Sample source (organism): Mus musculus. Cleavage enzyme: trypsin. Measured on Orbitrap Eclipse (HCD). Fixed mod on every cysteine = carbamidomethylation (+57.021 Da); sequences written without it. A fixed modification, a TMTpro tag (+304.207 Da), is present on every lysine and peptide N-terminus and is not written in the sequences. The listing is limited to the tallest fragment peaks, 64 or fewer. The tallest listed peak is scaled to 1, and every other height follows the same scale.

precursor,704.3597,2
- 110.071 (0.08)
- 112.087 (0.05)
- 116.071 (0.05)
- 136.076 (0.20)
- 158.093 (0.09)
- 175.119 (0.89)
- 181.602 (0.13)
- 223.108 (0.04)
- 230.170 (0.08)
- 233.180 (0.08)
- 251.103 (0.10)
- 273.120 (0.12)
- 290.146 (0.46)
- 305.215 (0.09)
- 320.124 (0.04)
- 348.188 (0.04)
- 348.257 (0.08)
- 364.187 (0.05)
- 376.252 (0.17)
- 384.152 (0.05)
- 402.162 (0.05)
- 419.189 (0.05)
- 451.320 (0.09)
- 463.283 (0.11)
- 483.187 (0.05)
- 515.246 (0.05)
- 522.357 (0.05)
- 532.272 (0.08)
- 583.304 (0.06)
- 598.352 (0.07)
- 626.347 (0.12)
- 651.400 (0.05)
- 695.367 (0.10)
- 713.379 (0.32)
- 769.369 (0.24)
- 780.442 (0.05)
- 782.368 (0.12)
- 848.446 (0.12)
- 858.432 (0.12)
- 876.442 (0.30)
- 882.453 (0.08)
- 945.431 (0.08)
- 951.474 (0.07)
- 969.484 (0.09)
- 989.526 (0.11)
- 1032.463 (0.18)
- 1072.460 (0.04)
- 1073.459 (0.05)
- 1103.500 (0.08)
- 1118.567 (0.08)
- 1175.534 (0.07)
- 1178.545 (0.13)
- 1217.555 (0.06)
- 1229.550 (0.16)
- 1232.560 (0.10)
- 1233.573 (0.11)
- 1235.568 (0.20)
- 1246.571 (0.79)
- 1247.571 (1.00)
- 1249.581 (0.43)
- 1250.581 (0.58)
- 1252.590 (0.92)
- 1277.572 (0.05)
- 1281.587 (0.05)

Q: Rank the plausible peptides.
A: ASYSYLEDR
Est. probability: 99%

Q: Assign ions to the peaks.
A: {"Imm-R-NH3": 112.09, "Imm-Y": 136.08, "y1-NH3": 158.09, "y1": 175.12, "y2-NH3": 273.12, "y2": 290.15, "intact tag": 305.22, "a1": 348.26, "SYL internal": 364.19, "b1": 376.25, "y3-NH3": 402.16, "y3": 419.19, "b2": 463.28, "y4-NH3": 515.25, "y4": 532.27, "a3": 598.35, "b3": 626.35, "b4-H2O": 695.37, "b4": 713.38, "y6": 782.37, "a5": 848.45, "b5-H2O": 858.43, "b5": 876.44, "y7": 945.43, "b6": 989.53, "y8": 1032.46, "b7": 1118.57}